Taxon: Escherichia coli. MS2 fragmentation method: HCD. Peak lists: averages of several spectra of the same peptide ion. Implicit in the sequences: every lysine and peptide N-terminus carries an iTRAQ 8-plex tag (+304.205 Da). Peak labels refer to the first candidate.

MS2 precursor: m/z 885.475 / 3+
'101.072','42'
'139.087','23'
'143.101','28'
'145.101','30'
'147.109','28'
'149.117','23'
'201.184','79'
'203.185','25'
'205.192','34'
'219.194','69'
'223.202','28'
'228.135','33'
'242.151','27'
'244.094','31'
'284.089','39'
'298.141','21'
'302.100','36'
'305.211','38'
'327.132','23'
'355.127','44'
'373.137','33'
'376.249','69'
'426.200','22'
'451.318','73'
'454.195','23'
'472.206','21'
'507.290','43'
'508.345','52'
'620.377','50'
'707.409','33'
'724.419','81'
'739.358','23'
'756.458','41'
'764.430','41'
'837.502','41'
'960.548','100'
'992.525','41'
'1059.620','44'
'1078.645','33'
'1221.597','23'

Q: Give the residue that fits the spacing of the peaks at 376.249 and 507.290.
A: The two peaks differ by 131.041; this matches methionine (M), residue mass 131.040.

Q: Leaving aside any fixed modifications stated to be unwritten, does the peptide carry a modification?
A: No modifications to list.

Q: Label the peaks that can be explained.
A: 451.318 (y1), 508.345 (y2), 724.419 (y4), 837.502 (y5), 1078.645 (y8), 376.249 (b1), 507.290 (b2), 620.377 (b3), 707.409 (b4), 764.430 (b5), 992.525 (b7), 1221.597 (b10), 228.135 (int. VGA), 242.151 (int. GAL), 101.072 (imm Q), 305.211 (cleaved tag)

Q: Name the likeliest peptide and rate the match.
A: AMLSGPMGGDQQVGALISEGK
How sure: 99%

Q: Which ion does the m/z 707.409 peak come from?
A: At m/z 707.409: b4, corresponding to the first 4 residues (AMLS), charge 1+.

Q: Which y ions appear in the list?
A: y1, y2, y4, y5 and y8.

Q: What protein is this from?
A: Methylglyoxal synthase (mgsA, P0A731), residues 62 to 82.